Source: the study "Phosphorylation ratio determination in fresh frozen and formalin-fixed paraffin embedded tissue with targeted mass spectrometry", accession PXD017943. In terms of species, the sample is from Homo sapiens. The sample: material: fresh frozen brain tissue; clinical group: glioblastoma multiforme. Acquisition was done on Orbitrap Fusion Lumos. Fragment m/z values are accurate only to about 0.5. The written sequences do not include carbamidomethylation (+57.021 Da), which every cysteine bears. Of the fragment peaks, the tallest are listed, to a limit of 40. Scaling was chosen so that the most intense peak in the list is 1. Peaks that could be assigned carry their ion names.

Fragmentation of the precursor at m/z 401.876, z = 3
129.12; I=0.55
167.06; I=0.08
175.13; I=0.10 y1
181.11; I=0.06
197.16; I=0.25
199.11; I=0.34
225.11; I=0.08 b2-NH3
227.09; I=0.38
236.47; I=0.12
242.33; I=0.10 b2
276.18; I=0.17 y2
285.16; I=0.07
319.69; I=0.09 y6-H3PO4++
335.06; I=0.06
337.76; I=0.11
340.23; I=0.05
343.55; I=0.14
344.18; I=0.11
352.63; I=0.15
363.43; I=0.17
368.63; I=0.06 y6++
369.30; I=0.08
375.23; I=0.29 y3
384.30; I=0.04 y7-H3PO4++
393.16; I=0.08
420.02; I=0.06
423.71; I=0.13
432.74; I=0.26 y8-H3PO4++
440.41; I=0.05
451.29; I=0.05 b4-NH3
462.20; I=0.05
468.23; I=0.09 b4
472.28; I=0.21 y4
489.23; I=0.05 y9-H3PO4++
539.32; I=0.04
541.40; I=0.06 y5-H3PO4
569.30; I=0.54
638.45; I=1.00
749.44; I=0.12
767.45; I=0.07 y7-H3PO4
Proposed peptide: KIPEPS(ph)PVTR, 0.99
Calculated mass: 1202.6060 Da
Share of listed intensity explained: 26%
Source protein: Kinesin-like protein KIF21A (KIF21A, Q7Z4S6)
Residues: 1234-1243